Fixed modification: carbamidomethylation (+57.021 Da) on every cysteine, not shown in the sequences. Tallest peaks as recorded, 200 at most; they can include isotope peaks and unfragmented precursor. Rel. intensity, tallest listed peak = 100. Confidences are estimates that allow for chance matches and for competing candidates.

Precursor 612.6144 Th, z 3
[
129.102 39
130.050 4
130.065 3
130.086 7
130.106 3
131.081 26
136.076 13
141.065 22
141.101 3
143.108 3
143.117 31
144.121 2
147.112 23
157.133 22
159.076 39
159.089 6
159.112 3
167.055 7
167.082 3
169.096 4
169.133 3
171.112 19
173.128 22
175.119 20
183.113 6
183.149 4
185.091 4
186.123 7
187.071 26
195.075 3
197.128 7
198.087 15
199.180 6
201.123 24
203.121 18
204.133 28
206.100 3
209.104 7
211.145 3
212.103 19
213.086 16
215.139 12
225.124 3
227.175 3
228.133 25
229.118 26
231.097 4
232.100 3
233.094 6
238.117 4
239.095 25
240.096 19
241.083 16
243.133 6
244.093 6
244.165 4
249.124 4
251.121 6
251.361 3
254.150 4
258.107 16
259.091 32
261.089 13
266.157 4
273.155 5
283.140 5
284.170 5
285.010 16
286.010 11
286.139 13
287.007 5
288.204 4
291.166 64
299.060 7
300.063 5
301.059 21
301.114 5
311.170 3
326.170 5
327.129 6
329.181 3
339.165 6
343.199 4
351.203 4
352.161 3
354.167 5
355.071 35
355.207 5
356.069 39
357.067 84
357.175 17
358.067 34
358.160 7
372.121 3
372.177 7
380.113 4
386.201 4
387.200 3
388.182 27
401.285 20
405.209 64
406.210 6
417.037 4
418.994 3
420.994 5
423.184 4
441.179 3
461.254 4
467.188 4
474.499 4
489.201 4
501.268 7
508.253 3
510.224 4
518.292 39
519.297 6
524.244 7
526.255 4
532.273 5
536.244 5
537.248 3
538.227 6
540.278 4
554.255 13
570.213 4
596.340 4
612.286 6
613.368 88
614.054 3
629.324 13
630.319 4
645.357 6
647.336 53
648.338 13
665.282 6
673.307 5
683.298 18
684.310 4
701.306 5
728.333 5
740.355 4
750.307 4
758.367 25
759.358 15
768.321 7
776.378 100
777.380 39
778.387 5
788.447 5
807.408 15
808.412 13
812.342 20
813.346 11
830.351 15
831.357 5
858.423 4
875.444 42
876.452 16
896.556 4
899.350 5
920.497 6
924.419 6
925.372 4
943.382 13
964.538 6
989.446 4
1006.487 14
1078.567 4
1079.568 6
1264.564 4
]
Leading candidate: GTGEGGLEEMVEELNSGK (secure, 99%)
Monoisotopic mass: 1834.8255 Da | Precursor error: -2.2 ppm | Matched intensity: 55% | From protein: Drebrin-like protein (DBNL, Q9UJU6) | Residues: 44-61 | Species: Homo sapiens | Order not shown by the fragments: G1-T2, G3-L7
Identified fragments: 129.102 y1-H2O | 130.086 y1-NH3 | 131.081 a2 | 141.065 b2-H2O | 143.117 GL-CO internal | 144.121 GL-CO internal+i | 147.112 y1 | 159.076 b2 | 171.112 GL internal | 186.123 y2-H2O | 187.071 GE internal | 198.087 b3-H2O | 201.123 VE-CO internal | 204.133 y2 | 215.139 LE-CO internal | 225.124 LE-H2O internal | 228.133 LN internal | 229.118 VE internal | 231.097 EE-CO internal | 233.094 EM-CO internal | 241.083 EE-H2O internal | 243.133 LE internal | 244.093 GEG internal | 259.091 EE internal | 261.089 EM internal | 273.155 y3-H2O | 291.166 y3 | 301.114 GEGG internal | 327.129 b4-H2O | 339.165 ELN-H2O internal | 354.167 LEE-H2O internal | 357.175 ELN internal | 358.160 VEE internal | 372.177 LEE internal | 387.200 y4-H2O | 388.182 y4-NH3 | 405.209 y4 | 406.210 y4+i | 489.201 EEMV internal | 501.268 y5-NH3 | 518.292 y5 | 519.297 y5+i | 554.255 b7-H2O | 629.324 y6-H2O | 647.336 y6 | 648.338 y6+i | 683.298 b8-H2O | 701.306 b8 | 758.367 y7-H2O | 759.358 y7-NH3 | 776.378 y7 | 777.380 y7+i | 778.387 y7+2i | 812.342 b9-H2O | 813.346 b9-H2O+i | 830.351 b9 | 831.357 b9+i | 858.423 y8-NH3 | 875.444 y8 | 876.452 y8+i | 943.382 b10-H2O | 1006.487 y9 | 1264.564 y11

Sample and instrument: Derived from Homo sapiens. Leukocyte subsets isolated from blood by positive magnetic enrichment of CD14, CD4, CD8, CD19 and CD56; quantitative proteome analysis by LC-MS/MS on a Q Exactive. Experimental condition: clinical group: rheumatoid arthritis; material: CD4+ T cells; treatment: tocilizumab; time: 4 months; method: LC-MS/MS Q Exactive. Peptides were fragmented with HCD.